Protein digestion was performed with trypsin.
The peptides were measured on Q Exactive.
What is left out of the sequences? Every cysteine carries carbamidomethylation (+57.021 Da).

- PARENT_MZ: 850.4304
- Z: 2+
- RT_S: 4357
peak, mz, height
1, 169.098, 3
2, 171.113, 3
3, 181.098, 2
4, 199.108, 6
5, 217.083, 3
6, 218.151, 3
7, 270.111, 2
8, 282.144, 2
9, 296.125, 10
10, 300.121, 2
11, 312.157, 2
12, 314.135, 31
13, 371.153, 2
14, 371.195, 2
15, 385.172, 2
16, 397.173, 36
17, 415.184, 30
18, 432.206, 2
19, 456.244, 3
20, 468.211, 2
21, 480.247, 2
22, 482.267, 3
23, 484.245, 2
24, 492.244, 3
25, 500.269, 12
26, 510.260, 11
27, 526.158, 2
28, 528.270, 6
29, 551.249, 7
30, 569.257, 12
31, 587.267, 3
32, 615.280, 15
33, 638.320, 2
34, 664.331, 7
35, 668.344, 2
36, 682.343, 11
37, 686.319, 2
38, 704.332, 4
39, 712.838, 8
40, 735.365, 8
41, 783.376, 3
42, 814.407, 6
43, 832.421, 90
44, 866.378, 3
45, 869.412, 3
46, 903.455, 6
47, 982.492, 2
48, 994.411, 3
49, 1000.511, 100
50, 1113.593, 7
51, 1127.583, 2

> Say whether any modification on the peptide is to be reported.
None to report.

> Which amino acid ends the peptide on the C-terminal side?
Lysine (K).

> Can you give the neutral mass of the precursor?
A neutral mass of 1698.846 Da follows from (m/z − 1.00728) × 2.

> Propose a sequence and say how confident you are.
TAPTDTIPAPPSAFDAK
Confidence: secure, 98%
Alternative assignments: none

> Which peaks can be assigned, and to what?
218.15 y2, 480.25 y4, 638.32 y6, 735.37 y7, 832.42 y8, 903.46 y9, 1000.51 y10, 1113.59 y11, 371.20 b4, 587.27 b6, 814.41 y8-18, 982.49 y10-18, 492.24 y10-17^2, 468.21 b5-18, 569.26 b6-18, 682.34 b7-18, 169.10 internal AP, 171.11 internal PT-28, 181.10 internal PT-18, 199.11 internal PT, 217.08 internal TD, 282.14 internal PPS, 296.13 internal PTD-18, 314.14 internal PTD, 385.17 internal APTD, 415.18 internal PTDT, 528.27 internal PTDTI, 615.28 internal PPSAFD

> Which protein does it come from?
Thioredoxin domain-containing protein (THAPSDRAFT_18503, B8C7E0, Thalassiosira pseudonana), residues 114 to 130.

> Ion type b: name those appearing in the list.
b4 and b6.

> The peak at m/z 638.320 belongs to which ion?
Peak at m/z 638.320, assigned y6: the last 6 residues (SAFDAK), charge 1+.

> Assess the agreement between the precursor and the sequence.
Computed m/z 850.4305, giving -0.1 ppm error.